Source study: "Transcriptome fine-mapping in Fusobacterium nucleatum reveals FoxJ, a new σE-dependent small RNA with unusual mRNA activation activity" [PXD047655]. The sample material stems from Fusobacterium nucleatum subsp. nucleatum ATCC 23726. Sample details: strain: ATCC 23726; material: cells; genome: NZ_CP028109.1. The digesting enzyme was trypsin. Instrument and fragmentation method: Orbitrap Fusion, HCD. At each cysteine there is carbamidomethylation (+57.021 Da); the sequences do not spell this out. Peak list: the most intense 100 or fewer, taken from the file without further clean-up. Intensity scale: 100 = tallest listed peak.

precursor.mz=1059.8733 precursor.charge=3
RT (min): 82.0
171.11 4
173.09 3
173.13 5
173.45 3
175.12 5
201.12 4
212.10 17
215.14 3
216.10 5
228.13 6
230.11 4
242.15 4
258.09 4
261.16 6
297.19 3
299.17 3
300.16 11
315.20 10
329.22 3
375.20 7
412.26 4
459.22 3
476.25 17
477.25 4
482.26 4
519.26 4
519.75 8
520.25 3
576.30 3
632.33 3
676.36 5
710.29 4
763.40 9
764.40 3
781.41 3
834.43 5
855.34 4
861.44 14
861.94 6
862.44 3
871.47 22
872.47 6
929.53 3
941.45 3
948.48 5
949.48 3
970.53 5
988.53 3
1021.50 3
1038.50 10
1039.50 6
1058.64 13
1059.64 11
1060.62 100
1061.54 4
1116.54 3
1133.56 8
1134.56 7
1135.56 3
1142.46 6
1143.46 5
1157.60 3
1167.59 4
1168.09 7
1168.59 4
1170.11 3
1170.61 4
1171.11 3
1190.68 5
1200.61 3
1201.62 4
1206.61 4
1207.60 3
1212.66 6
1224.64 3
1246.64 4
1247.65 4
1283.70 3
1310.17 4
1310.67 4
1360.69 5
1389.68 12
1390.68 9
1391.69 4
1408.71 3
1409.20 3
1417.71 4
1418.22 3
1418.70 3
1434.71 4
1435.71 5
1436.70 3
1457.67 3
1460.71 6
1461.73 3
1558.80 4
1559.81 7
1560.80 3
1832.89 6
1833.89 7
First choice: ATGINTGNININSKESIGM[Oxidation]LGQNASSITNNK
Est. probability: 90%
Calculated monoisotopic mass: 3176.5732 Da
Precursor error: +7.8 ppm
Matched intensity: 20%
Cleavages seen: 11 of 30
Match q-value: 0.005
Observed mass: 3176.598 Da
Ions assigned:
m/z 173.09: b2
m/z 212.10: b3-H2O
m/z 230.11: b3
m/z 261.16: y2
m/z 299.17: int(LGQ)
m/z 375.20: y3
m/z 459.22: y4-NH3
m/z 476.25: y4
m/z 477.25: y4+i
m/z 676.36: y6
m/z 763.40: y7
m/z 764.40: y7+i
m/z 834.43: y8
m/z 948.48: y9
m/z 949.48: y9+i
m/z 1116.54: y11-NH3
m/z 1133.56: y11
m/z 1134.56: y11+i
m/z 1135.56: y11+2i
m/z 1246.64: y12
m/z 1247.65: y12+i